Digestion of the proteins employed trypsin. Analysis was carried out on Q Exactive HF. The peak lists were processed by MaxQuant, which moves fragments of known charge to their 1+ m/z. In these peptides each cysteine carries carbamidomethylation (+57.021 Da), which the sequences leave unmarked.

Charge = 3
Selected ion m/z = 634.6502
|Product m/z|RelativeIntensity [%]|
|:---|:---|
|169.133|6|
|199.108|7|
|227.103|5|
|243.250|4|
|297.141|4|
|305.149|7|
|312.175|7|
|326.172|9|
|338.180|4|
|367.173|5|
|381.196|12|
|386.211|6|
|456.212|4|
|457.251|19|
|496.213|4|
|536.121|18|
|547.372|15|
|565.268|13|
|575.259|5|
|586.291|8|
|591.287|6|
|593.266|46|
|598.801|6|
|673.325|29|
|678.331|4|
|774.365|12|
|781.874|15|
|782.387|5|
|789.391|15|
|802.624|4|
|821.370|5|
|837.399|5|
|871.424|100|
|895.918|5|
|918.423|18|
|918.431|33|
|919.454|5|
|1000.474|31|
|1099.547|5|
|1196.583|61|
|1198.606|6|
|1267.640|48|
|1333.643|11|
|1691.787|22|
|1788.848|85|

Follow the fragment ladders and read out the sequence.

The precursor is at m/z 634.6502, its charge is 3+, and its neutral mass is 1900.929 Da.

Take water plus a proton (19.018) as the start and read the y series from the C-terminus:
y? 386.211: +367.193 = a stretch that the mass alone does not identify
y? 457.251: +71.040 = A
y? 586.291: +129.040 = E
y? 673.325: +87.034 = S
y? 774.365: +101.040 = T
y? 871.424: +97.059 = P
y? 1000.474: +129.050 = E
y? 1099.547: +99.073 = V
y? 1196.583: +97.036 = P
y? 1333.643: +137.060 = H
y? 1691.787: +358.144 = a stretch that the mass alone does not identify
y? 1788.848: +97.061 = P
Gap between the last y ion and the whole peptide (MH+): 113.09 = L/I

So far the sequence reads LP[gap 358.144]HPVEPTSEA[gap 367.193], with masses in place of the unread parts. Leu and Ile weigh the same, so both are written L.

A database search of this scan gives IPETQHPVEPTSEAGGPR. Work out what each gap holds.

358.144: ETQ, 358.149 by calculation
367.193: GGPR, 367.197 by calculation
Calculated mass 1900.928 Da; observed 1900.929 Da.

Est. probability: 99%
Marked peaks: 199.108 int(PT), 227.103 int(PE), 326.172 int(PVE), 367.173 int(TQH), 386.211 y4, 457.251 y5, 496.213 int(ETQH), 586.291 y6, 593.266 int(PETQH), 598.801 y12^2, 673.325 y7, 774.365 y8, 781.874 y15^2, 837.399 y16-H2O^2, 871.424 y9, 1000.474 y10, 1099.547 y11, 1196.583 y12, 1333.643 y13, 1691.787 y16, 1788.848 y17